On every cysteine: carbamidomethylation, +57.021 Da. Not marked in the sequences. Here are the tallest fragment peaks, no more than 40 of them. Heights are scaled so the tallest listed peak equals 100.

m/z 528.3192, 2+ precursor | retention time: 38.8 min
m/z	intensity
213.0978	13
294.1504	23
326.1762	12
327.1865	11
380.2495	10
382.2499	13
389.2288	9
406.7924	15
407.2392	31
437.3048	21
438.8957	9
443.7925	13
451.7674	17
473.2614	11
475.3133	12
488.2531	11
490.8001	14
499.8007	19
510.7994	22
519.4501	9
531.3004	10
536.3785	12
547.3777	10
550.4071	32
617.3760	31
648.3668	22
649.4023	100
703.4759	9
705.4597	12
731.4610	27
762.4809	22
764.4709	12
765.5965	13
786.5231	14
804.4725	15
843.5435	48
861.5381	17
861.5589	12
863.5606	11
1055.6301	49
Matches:
1. GHVLPLLLHG, confident
Modified residues: none
Monoisotopic mass: 1054.6287 Da
Precursor error: -4.6 ppm
Bond coverage: 7 of 9
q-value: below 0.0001
Protein: 2-oxoglutarate dehydrogenase E1 component (sucA, A0A0H3C4B5)
Organism: Caulobacter vibrioides
Observed mass: 1054.624 Da
Cleavage: one end was not made by the enzyme
Order not shown by the fragments: G1-H2, P5-L6
Peaks accounted for: y2 at 213.10; b3 at 294.15; y3 at 326.18; b4-H2O at 389.23; b4 at 407.24; b9 2+ at 490.80; b6 at 617.38; y6 at 649.40; y7 at 762.48; b8 at 843.54; y8 at 861.56; precursor at 1055.63

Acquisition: The origin of the sample is Caulobacter vibrioides NA1000. The sample: strain: NA1000; medium: PYE. Digested with trypsin. The mass spectrometer used for acquisition was timsTOF Pro.